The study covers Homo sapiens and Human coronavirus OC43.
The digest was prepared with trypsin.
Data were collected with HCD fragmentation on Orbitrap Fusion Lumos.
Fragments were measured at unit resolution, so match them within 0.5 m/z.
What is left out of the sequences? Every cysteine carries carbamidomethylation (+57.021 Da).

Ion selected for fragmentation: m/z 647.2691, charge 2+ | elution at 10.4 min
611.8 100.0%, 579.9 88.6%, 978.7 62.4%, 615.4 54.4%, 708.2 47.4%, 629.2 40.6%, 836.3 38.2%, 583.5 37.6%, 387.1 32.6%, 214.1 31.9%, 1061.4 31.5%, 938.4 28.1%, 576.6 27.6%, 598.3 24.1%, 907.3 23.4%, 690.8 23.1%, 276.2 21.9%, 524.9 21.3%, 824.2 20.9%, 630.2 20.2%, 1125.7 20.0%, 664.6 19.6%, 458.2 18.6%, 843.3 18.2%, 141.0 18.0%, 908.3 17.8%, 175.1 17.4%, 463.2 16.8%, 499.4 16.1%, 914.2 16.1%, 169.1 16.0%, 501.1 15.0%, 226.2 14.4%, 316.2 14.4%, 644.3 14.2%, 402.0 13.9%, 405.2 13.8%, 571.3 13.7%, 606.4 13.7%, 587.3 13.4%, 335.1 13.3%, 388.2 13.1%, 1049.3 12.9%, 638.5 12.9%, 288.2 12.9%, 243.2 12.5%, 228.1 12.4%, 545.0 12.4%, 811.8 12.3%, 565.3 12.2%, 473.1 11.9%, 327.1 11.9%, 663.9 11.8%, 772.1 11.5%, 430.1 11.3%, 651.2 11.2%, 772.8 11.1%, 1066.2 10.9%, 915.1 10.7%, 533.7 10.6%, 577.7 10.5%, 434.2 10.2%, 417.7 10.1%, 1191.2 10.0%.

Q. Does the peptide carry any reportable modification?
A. The answer is no.

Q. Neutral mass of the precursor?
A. Using (m/z − 1.00728) × 2, the mass is 1292.524 Da.

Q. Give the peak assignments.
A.
- 175.1: y1
- 335.1: y2
- 434.2: y3
- 824.2: y6
- 938.4: y7
- 1066.2: y8
- 533.7: y8^2+
- 228.1: b2
- 843.3: b7-NH3
- 638.5: parent-H2O^2+

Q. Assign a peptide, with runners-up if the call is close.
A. INQNCDDVCR (0.99)